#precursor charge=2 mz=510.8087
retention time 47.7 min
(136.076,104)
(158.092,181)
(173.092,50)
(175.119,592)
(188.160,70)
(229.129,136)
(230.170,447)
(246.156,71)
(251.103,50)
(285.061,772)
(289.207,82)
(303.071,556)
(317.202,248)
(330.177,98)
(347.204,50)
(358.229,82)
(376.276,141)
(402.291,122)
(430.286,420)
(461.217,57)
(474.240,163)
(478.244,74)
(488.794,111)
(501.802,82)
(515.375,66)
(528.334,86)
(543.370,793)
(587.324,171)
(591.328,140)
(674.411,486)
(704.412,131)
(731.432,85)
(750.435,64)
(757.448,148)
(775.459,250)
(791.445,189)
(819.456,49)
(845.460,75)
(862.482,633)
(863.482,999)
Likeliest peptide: [+229.1629]-SILMTAR - confident
Theoretical neutral mass: 1019.6000 Da; Cleavages seen: 6 of 6; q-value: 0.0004; Precursor neutral mass: 1019.603 Da
Ions assigned: 175.119 y1, 246.156 y2, 347.204 y3, 478.244 y4, 591.328 y5, 704.412 y6, 317.202 b1, 430.286 b2, 543.370 b3, 674.411 b4, 775.459 b5, 158.092 y1-NH3, 229.129 y2-NH3, 330.177 y3-NH3, 461.217 y4-NH3, 757.448 b5-H2O, 289.207 a1, 402.291 a2, 515.375 a3, 501.802 parent-H2O++, 173.092 int(TA), 230.170 tag ion

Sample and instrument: This one is from Drosophila melanogaster. Experimental condition: run type: fraction series; strain: w1118; material: thorax (skeletal muscle), male; mixed conditions: age 1 week and 8 weeks; fraction: 8. Digested with trypsin. Acquisition: HCD on Orbitrap Fusion.